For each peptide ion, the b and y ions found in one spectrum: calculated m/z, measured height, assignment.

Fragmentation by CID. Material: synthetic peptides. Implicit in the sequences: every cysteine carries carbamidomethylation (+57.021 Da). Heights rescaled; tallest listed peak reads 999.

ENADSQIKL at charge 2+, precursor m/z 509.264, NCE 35
  260.197;999 y2
  443.717;696 b8^2+
  373.281;375 y3
  886.427;303 b8
  774.436;268 y7
  758.332;250 b7
  588.372;232 y5
  703.398;196 y6
  501.340;143 y4
  430.157;125 b4
  387.721;107 y7^2+
  645.247;89 b6
  244.093;71 b2
  444.743;54 y8^2+
  352.203;36 y6^2+
  517.189;36 b5
  315.130;18 b3
  888.479;18 y8

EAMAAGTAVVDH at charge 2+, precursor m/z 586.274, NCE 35
  698.347;999 y7
  769.384;529 y8
  385.196;360 y8^2+
  840.421;250 y9
  540.278;240 y5
  474.202;220 b5
  469.241;180 y4
  486.234;170 y10^2+
  370.172;160 y3
  641.325;130 y6
  403.165;80 b4
  971.461;80 y10
  332.127;70 b3
  802.376;60 b9
  531.223;50 b6
  703.308;50 b8
  201.087;40 b2
  271.104;40 y2
  632.271;40 b7
  1016.472;30 b11
  420.714;20 y9^2+
  901.445;20 b10

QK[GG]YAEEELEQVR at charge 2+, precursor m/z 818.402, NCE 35
  754.373;999 y11^2+
  1265.601;849 y10
  902.458;669 y7
  531.289;639 y4
  1031.500;609 y8
  773.415;599 y6
  1102.537;589 y9
  644.373;549 y5
  402.246;490 y3
  274.187;170 y2
  1461.686;160 b11
  534.267;150 b3
  371.204;120 b2
  1105.516;100 b8
  992.432;90 b7
  516.254;80 y8^2+
  734.347;80 b5
  731.346;70 b11^2+
  605.304;50 b4
  617.783;40 b9^2+
  863.389;40 b6
  1234.559;40 b9
  432.198;30 b6^2+
  553.262;30 b8^2+
  633.304;30 y10^2+
  1362.617;30 b10
  496.720;20 b7^2+
  387.211;10 y6^2+
  451.733;10 y7^2+

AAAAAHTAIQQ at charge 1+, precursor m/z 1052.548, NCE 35
  778.421;999 b9
  906.479;869 b10
  665.337;400 b8
  594.299;240 b7
  697.363;160 y6
  493.252;130 b6
  768.400;60 y7
  910.474;60 y9
  839.437;50 y8
  560.304;10 y5
  981.511;10 y10

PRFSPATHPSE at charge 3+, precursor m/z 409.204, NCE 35
  328.679;999 b6^2+
  570.252;819 y5
  369.674;719 y7^2+
  488.262;719 b4
  539.775;639 b10^2+
  293.161;579 b5^2+
  447.733;579 b8^2+
  332.145;539 y3
  244.634;420 b4^2+
  469.204;420 y4
  641.289;300 y6
  148.060;280 y1
  379.203;240 b7^2+
  285.630;180 y5^2+
  496.259;180 b9^2+
  235.092;160 y2
  564.775;140 y10^2+
  738.342;120 y7
  201.118;80 b3^2+
  486.725;80 y9^2+
  757.399;80 b7
  254.161;60 b2
  321.148;60 y6^2+
  656.352;60 b6
  585.314;40 b5

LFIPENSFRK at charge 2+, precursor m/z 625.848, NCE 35
  877.453;999 y7
  439.230;529 y7^2+
  495.772;460 y8^2+
  261.160;360 b2
  569.306;70 y9^2+
  374.244;60 b3
  990.537;60 y8
  651.357;50 y5
  537.314;30 y4
  780.400;30 y6
  1104.584;30 b9
  450.282;10 y3
  552.795;10 b9^2+

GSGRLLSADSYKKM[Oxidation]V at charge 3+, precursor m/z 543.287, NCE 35
  522.755;999 y9^2+
  386.207;230 y6^2+
  857.448;170 b9
  682.370;110 b13^2+
  742.421;80 b8
  521.312;70 y4
  584.352;70 b6
  684.375;50 y5
  479.239;40 y8^2+
  671.383;40 b7
  771.407;40 y6
  886.434;40 y7
  393.217;30 y3
  429.227;30 b9^2+
  443.721;30 y7^2+
  265.122;20 y2
  342.691;20 y5^2+
  358.183;20 b4
  471.267;20 b5
  472.743;20 b10^2+
  755.888;20 b14^2+
  944.480;20 b10
  1107.543;20 b11
  371.714;10 b8^2+
  618.323;10 b12^2+
  713.890;10 y12^2+

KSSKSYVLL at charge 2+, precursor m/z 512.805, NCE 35
  447.258;999 b8^2+
  780.425;470 b7
  896.509;470 y8
  245.186;220 y2
  893.509;150 b8
  681.357;120 b6
  431.261;90 b4
  809.477;90 y7
  390.716;80 b7^2+
  448.758;50 y8^2+
  216.134;20 b2
  303.166;20 b3
  341.182;20 b6^2+
  344.254;20 y3
  405.242;20 y7^2+
  507.318;20 y4
  594.350;20 y5
  722.445;20 y6
  361.726;10 y6^2+
  518.293;10 b5

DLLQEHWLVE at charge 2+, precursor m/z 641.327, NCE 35
  1035.526;999 b8
  567.801;809 b9^2+
  1134.594;639 b9
  518.267;320 b8^2+
  247.129;280 y2
  527.272;100 y8^2+
  922.442;70 b7
  583.814;60 y9^2+
  940.452;60 y7
  546.292;40 y4
  812.394;40 y6
  229.118;30 b2
  342.202;30 b3
  599.304;30 b5
  683.351;30 y5
  736.362;30 b6
  1053.536;30 y8
  470.261;20 b4
  461.725;10 b7^2+